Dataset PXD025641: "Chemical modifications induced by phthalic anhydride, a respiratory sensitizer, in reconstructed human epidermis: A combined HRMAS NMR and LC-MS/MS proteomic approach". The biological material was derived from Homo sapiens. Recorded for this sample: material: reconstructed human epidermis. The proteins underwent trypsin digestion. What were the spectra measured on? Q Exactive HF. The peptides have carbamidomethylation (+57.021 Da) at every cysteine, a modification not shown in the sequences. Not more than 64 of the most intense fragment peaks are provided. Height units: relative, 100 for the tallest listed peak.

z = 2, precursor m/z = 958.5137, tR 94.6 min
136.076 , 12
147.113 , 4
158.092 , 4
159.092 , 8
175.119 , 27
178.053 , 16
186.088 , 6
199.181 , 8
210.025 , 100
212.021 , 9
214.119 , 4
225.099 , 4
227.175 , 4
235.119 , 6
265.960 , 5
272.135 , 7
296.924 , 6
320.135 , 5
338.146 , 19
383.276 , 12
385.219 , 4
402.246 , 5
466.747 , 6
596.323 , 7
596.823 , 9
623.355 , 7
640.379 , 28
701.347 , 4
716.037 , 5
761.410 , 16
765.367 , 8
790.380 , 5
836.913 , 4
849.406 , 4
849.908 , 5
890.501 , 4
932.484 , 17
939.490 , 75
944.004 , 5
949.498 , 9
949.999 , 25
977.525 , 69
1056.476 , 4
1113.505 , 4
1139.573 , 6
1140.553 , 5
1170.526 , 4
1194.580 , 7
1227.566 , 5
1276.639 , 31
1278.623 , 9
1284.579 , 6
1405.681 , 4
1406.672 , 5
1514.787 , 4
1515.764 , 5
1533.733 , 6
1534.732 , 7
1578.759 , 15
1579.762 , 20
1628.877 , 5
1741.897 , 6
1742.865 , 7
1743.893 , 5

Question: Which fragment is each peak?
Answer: 939.49 is b8; 977.53 is y8; 1276.64 is y11; 640.38 is b5; 175.12 is y1; 950.00 is precursor-NH3 2+; 383.28 is b3; 949.50 is precursor-H2O 2+; 199.18 is a2; 623.36 is b5-NH3; 272.14 is y2-NH3; 1534.73 is y13 isotope; 1741.90 is b15; 1533.73 is y13; 1406.67 is y12 isotope; 402.25 is y3; 836.91 is y14-NH3 2+; 890.50 is y7; 701.35 is b12 2+; 158.09 is y1-NH3; 227.18 is b2; 385.22 is y3-NH3; 1405.68 is y12

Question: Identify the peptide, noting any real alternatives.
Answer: IIRQEPSDSPMFIINR (prob. 90%)

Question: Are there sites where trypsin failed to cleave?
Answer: Cleavage was missed after R3, for a total of 1.

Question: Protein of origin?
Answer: Desmoglein-1 (DSG1, Q02413), residues 198 to 213.

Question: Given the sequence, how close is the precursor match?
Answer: Referenced to the computed m/z of 958.5066, the error is +7.4 ppm.

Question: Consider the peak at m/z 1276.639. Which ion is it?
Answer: At m/z 1276.639 the ion is y11, which denotes the last 11 residues (PSDSPMFIINR), charge 1+.